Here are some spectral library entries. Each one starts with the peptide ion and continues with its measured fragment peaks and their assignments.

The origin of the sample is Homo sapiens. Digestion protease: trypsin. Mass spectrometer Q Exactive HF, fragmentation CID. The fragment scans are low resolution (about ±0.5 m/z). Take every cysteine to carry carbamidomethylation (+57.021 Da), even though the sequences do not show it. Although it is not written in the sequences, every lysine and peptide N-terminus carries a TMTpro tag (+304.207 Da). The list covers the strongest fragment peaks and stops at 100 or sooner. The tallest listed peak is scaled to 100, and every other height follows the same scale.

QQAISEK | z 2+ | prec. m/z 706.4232
230.11 / 4, 305.23 / 13, 322.25 / 5, 323.27 / 5, 376.25 / 4, 404.28 / 4,
420.22 / 64, 433.25 / 24 b1, 434.21 / 10 b1 iso1, 451.33 / 28 y1, 452.15 / 3 y1 iso1, 475.30 / 6,
517.17 / 5, 533.37 / 6 a2, 535.18 / 22, 561.27 / 15 b2, 562.19 / 4 b2 iso1, 565.48 / 5,
567.28 / 3, 574.39 / 4, 580.26 / 11 y2, 588.39 / 3, 591.80 / 4, 594.31 / 4,
599.08 / 4, 604.46 / 6 a3, 605.28 / 7, 606.28 / 5, 632.34 / 29 b3, 633.61 / 9,
634.33 / 3, 646.43 / 3, 648.01 / 5, 649.14 / 4, 653.80 / 8, 660.45 / 4,
662.23 / 5, 667.37 / 65 y3, 668.34 / 6 y3 iso1, 671.85 / 3, 674.60 / 25, 675.86 / 8,
677.00 / 4, 678.30 / 22, 679.26 / 7, 680.24 / 6, 681.72 / 5, 683.18 / 7,
684.20 / 4, 685.24 / 7, 688.36 / 49, 689.28 / 25, 691.07 / 6, 697.58 / 51 precursor-H2O^2,
698.32 / 15, 717.44 / 3 a4, 736.44 / 5, 745.46 / 45 b4, 746.43 / 11 b4 iso1, 780.42 / 34 y4,
806.33 / 7, 807.33 / 5, 818.37 / 5, 832.50 / 12 b5, 851.51 / 21 y5, 921.46 / 4,
943.56 / 6 b6-H2O, 961.53 / 23 b6, 962.46 / 16 b6 iso1, 977.45 / 4, 978.63 / 12, 979.60 / 39 y6,
980.68 / 11 y6 iso1, 981.57 / 5, 982.40 / 4, 1107.61 / 7, 1108.59 / 6, 1165.15 / 4,
1179.62 / 6, 1180.59 / 6, 1181.51 / 4, 1182.63 / 20, 1183.53 / 7, 1234.65 / 5,
1235.72 / 4, 1236.57 / 5, 1237.55 / 12, 1238.61 / 5, 1239.65 / 6, 1250.81 / 11,
1251.65 / 56, 1252.63 / 34, 1253.60 / 41, 1254.65 / 100, 1255.67 / 39, 1256.68 / 60,
1257.66 / 35, 1258.63 / 5, 1281.72 / 3, 1282.65 / 3
Assignment confidence: 99%

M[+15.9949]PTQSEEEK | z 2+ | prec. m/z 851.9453
388.26 / 4, 451.38 / 3 y1, 452.24 / 5 b1, 580.37 / 3 y2, 709.47 / 2 y3, 778.52 / 2 b4,
811.02 / 3, 820.06 / 100, 821.41 / 2 y4-NH3, 834.20 / 3, 835.28 / 2, 842.99 / 3 precursor-H2O^2,
925.44 / 2, 1123.55 / 2 b7, 1188.48 / 1, 1251.62 / 12 y8, 1252.62 / 4 b8, 1478.65 / 1,
1481.70 / 2, 1483.73 / 2, 1542.75 / 1, 1545.74 / 2, 1546.68 / 1, 1547.70 / 3
Assignment confidence: 99%

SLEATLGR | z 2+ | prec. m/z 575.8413
215.08 / 2, 230.20 / 2, 233.22 / 1, 305.16 / 1, 328.16 / 1, 333.23 / 1,
392.24 / 4 b1, 394.72 / 2, 428.24 / 2, 437.35 / 1, 446.31 / 2, 451.29 / 6,
452.25 / 2, 466.51 / 1, 487.37 / 1, 496.70 / 1, 500.32 / 1, 505.22 / 5 b2,
509.53 / 1, 515.43 / 1, 517.35 / 22 y5, 518.26 / 2 y5 iso1, 532.18 / 2, 533.30 / 2,
541.16 / 4, 543.27 / 1, 544.92 / 1, 546.16 / 1, 548.16 / 1, 550.39 / 2,
551.35 / 1, 552.56 / 2, 553.86 / 7, 554.83 / 3, 555.81 / 2, 557.94 / 6,
558.92 / 2, 560.58 / 3, 564.58 / 3, 565.53 / 2, 566.90 / 22 precursor-H2O^2, 569.66 / 1,
584.89 / 1, 588.00 / 2, 606.34 / 1, 621.34 / 1, 628.76 / 2, 634.38 / 18 b3,
635.41 / 2 b3 iso1, 636.44 / 1, 637.87 / 3, 646.27 / 3 y6, 647.14 / 1 y6 iso1, 674.40 / 3,
675.54 / 2, 679.94 / 2, 690.60 / 18, 691.52 / 4, 705.36 / 5 b4, 709.14 / 1,
715.85 / 2, 727.56 / 100, 729.01 / 2, 749.44 / 1, 756.30 / 1, 759.41 / 6 y7,
760.63 / 1, 762.51 / 2, 776.85 / 1, 783.17 / 2, 784.20 / 4, 785.16 / 5,
786.10 / 4, 788.36 / 4 b5-H2O, 806.44 / 9 b5, 807.32 / 1 b5 iso1, 846.41 / 2, 847.51 / 2,
901.54 / 3 b6-H2O, 918.55 / 2, 919.50 / 5 b6, 921.54 / 5, 972.54 / 1, 975.46 / 2,
976.54 / 6 b7, 977.42 / 2 b7 iso1, 989.55 / 10, 990.52 / 22, 991.52 / 9, 992.55 / 10,
993.55 / 30, 994.53 / 19, 995.49 / 27, 996.51 / 10, 997.47 / 2, 1019.59 / 1,
1020.54 / 1, 1021.53 / 2, 1022.58 / 1, 1024.60 / 2
Assignment confidence: 99%

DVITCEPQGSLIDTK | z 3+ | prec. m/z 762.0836
352.23 / 4, 373.24 / 2, 392.30 / 3 a1, 420.30 / 2 b1, 450.35 / 2, 451.33 / 28 y1,
452.31 / 6 y1 iso1, 465.25 / 4, 466.32 / 3, 519.33 / 3, 534.28 / 2, 552.35 / 18 y2,
553.33 / 6 y2 iso1, 570.48 / 2, 571.41 / 3, 572.35 / 3, 596.47 / 3, 607.50 / 2,
614.55 / 3, 615.53 / 2, 622.83 / 5, 623.44 / 7, 624.58 / 4, 631.74 / 12 y9^2,
632.42 / 29 b3, 633.40 / 6 b3 iso1, 643.72 / 2, 644.46 / 3, 648.36 / 2, 649.42 / 18 y3-H2O,
650.38 / 5, 653.14 / 37 b9^2, 654.34 / 3, 657.30 / 2, 661.50 / 2, 662.49 / 8,
666.40 / 3, 667.41 / 55 y3, 668.39 / 24 y3 iso1, 669.39 / 3, 673.56 / 2, 678.79 / 3,
680.05 / 2, 681.07 / 3, 682.99 / 3, 687.27 / 14 b10-H2O^2 or y10-H2O^2, 688.01 / 29, 696.62 / 18 y10^2 or b10^2,
697.36 / 6, 703.62 / 3, 708.77 / 3, 709.89 / 4, 711.39 / 3, 712.47 / 3,
718.41 / 4, 719.50 / 2, 726.47 / 3, 727.42 / 8, 729.47 / 4, 730.50 / 7,
731.47 / 3, 732.43 / 2, 733.49 / 7 b4, 734.45 / 6, 735.31 / 5, 736.05 / 5,
740.63 / 3, 741.95 / 5, 743.75 / 41 b11-H2O^2, 744.45 / 100, 745.54 / 7, 746.48 / 2,
750.42 / 27, 753.54 / 9, 776.64 / 2, 780.48 / 47 y4, 781.44 / 23 y4 iso1, 782.37 / 3,
800.63 / 5, 809.71 / 55 b12^2, 810.41 / 12, 816.86 / 2, 827.24 / 6, 855.40 / 3,
858.21 / 2, 867.47 / 3, 874.27 / 2, 893.48 / 10 b5 or y5, 894.53 / 7, 908.90 / 3,
917.79 / 44 b14^2, 918.64 / 13, 1022.49 / 30 b6, 1023.49 / 20 b6 iso1, 1024.51 / 4, 1035.55 / 2,
1102.40 / 2, 1247.64 / 3 b8, 1248.65 / 2 b8 iso1, 1363.81 / 2
Assignment confidence: 99%